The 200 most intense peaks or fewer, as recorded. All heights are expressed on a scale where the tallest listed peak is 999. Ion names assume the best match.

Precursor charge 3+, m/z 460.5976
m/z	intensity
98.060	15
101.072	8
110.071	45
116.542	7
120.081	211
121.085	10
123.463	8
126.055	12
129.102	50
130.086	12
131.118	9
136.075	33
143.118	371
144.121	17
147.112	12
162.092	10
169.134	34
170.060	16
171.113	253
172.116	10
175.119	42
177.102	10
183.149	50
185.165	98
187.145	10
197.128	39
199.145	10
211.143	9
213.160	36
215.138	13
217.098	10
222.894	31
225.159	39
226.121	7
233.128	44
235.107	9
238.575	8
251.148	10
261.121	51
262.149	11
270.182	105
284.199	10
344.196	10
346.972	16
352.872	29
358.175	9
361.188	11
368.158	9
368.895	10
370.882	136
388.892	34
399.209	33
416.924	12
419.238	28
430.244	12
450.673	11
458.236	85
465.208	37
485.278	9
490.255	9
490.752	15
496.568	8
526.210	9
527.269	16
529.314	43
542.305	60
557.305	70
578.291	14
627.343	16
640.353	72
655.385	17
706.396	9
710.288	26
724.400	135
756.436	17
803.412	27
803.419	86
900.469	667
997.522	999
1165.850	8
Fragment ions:
101.072 Q immonium
110.071 H immonium
136.075 Y immonium
143.118 a(2)
144.121 a(2) 13C
171.113 b(2)
172.116 b(2) 13C
175.119 y(1)
183.149 int LP-CO
185.165 int VL-CO
199.145 int VV
211.143 int LP
213.160 int VL
233.128 int PY-CO
261.121 int PY
262.149 y(2)
270.182 b(3)
358.175 int PPY
399.209 y(3)
490.255 y(8)-H2O^2
490.752 y(8)-NH3^2
527.269 y(4)
640.353 y(5)
803.419 y(6)
900.469 y(7)
997.522 y(8)
Top hit: AVVLPPYLQHSR (prob. 0.99)
Modifications: none | Formula: C64H102N18O16 | Mass error: -0.8 ppm | Explained intensity: 67% | Bond coverage: 10 of 11 | Measured neutral mass: 1378.771 Da | Residues the ladder does not order: A1-V2

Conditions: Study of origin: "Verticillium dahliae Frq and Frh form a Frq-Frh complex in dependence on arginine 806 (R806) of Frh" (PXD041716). Sample source (organism): Verticillium dahliae JR2. Conditions of this sample: strain: JR2; material: mycelium; medium: simulated xylem medium; time: 2 days; extract: GFP pull-down eluate. For digestion, trypsin was used. Spectrometer: Q Exactive HF. The peak lists were processed by MaxQuant, which moves fragments of known charge to their 1+ m/z.